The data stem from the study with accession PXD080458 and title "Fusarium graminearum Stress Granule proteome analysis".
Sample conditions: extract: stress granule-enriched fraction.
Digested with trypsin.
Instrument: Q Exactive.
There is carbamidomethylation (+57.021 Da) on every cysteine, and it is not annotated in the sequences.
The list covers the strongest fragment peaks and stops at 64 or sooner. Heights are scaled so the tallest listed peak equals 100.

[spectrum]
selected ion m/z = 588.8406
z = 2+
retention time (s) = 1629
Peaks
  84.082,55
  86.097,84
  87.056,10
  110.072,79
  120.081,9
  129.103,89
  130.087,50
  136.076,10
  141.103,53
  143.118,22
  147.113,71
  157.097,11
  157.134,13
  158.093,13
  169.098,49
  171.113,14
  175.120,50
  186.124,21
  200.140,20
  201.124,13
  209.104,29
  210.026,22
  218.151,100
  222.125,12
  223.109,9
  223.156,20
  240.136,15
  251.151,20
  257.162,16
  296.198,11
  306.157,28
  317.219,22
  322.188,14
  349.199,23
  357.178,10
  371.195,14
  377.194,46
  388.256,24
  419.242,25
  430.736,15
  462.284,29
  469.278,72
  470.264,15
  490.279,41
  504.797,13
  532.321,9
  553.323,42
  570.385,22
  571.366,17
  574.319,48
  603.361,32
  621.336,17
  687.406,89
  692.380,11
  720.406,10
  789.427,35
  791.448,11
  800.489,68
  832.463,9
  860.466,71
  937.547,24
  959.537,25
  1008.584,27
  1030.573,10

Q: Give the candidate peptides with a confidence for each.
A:
* APAHILGEAVAK [firm]

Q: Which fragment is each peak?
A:
218.151,y2
129.103,y1-H2O
687.406,y7
86.097,immonium L/I
110.072,immonium H
469.278,y9(2+)
860.466,b9
147.113,y1
800.489,y8
84.082,immonium K-NH3
141.103,a2
130.087,y1-NH3
169.098,b2
574.319,y6
377.194,b4
553.323,y11(2+)
490.279,b5
789.427,b8
603.361,b6
462.284,a5
209.104,AH internal
306.157,PAH internal
1008.584,y10
959.537,b10
419.242,PAHI internal
388.256,y4
937.547,y9
349.199,a4
317.219,y3
143.118,LG-CO internal
223.156,HI-CO internal
251.151,HI internal
200.140,y2-H2O
240.136,b3
430.736,b9(2+)
371.195,LGEA internal
171.113,LG internal
322.188,AHI internal
201.124,y2-NH3
504.797,y10(2+)
222.125,b3-H2O
357.178,GEAV internal
1030.573,b11